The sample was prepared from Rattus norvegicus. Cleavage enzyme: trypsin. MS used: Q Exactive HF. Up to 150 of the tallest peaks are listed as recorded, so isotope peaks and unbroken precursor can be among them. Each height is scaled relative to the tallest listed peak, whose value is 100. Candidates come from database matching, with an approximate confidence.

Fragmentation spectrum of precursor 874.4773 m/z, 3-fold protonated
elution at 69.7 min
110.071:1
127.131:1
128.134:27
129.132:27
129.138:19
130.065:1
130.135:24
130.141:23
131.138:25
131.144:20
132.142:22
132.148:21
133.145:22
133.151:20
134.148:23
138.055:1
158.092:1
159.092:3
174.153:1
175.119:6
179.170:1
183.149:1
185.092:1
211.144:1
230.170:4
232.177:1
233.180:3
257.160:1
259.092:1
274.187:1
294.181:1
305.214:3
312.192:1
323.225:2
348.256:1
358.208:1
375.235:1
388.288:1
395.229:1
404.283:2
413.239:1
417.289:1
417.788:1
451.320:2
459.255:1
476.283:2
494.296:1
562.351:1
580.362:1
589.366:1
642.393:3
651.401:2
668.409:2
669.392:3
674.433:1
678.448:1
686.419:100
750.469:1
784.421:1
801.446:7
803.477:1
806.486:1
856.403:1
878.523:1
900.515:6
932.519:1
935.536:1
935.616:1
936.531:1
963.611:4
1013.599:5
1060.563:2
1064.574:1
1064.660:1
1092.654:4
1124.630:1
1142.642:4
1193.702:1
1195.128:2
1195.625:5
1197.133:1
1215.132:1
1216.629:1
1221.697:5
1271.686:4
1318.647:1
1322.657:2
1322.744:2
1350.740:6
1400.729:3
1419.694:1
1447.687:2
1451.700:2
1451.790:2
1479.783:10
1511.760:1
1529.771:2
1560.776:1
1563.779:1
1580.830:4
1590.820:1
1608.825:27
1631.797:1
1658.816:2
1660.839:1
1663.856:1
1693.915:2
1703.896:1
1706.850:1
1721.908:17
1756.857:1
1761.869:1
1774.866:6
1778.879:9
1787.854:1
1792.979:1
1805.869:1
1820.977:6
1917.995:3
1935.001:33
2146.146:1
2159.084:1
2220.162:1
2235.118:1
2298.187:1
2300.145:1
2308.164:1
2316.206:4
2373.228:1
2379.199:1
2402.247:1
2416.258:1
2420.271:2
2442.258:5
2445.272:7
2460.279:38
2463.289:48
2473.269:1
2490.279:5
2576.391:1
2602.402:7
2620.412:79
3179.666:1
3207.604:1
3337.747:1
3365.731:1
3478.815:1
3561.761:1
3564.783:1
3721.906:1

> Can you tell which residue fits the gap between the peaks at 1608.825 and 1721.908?
The observed gap, 113.083, agrees with the residue mass of leucine or isoleucine (L/I), 113.084.

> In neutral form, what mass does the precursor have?
A neutral mass of 2620.410 Da follows from (m/z − 1.00728) × 3.

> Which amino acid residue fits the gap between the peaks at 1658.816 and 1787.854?
The residue mass of glutamate (E) is 129.043, which matches the gap of 129.038.

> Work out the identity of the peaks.
127.131 -> tag reporter | 128.134 -> tag reporter | 129.132 -> tag reporter | 129.138 -> tag reporter | 130.135 -> tag reporter | 130.141 -> tag reporter | 131.138 -> tag reporter | 131.144 -> tag reporter | 132.142 -> tag reporter | 132.148 -> tag reporter | 133.145 -> tag reporter | 133.151 -> tag reporter | 134.148 -> tag reporter | 158.092 -> y1-NH3 | 175.119 -> y1 | 183.149 -> int PL-CO | 211.144 -> int PL | 257.160 -> y2-NH3 | 259.092 -> int EE | 274.187 -> y2 | 294.181 -> int PLT-H2O | 305.214 -> intact tag | 312.192 -> int PLT | 358.208 -> y3-NH3 | 375.235 -> y3 | 413.239 -> int PLTT | 417.788 -> b2++ | 459.255 -> y4-NH3 | 476.283 -> y4 | 562.351 -> int K[+304.2071]E | 589.366 -> y5 | 668.409 -> y6-H2O | 669.392 -> y6-NH3 | 686.419 -> y6 | 784.421 -> y7-NH3 | 801.446 -> y7 | 900.515 -> y8 | 935.616 -> a3 | 963.611 -> b3 | 1013.599 -> y9 | 1064.574 -> b13-H2O++ | 1064.660 -> a4 | 1092.654 -> b4 | 1124.630 -> y10-H2O | 1142.642 -> y10 | 1193.702 -> a5 | 1221.697 -> b5 | 1271.686 -> y11 | 1322.744 -> a6 | 1350.740 -> b6 | 1400.729 -> y12 | 1451.790 -> a7 | 1479.783 -> b7 | 1511.760 -> y13-H2O | 1529.771 -> y13 | 1580.830 -> a8 | 1590.820 -> b8-H2O | 1608.825 -> b8 | 1658.816 -> y14 | 1693.915 -> a9 | 1703.896 -> b9-H2O | 1721.908 -> b9 | 1787.854 -> y15 | 1792.979 -> a10 | 1820.977 -> b10 | 1917.995 -> b11-H2O | 2146.146 -> b13 | 2220.162 -> y16

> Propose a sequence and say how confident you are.
[+304.2071]-PK[+304.2071]EEEEEELVDPLTTVR (confidence 99%)

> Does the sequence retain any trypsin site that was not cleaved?
1 skipped, after K2.

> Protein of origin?
Cytochrome b-c1 complex subunit 6, mitochondrial (Uqcrh, Q5M9I5), residues 16 to 32.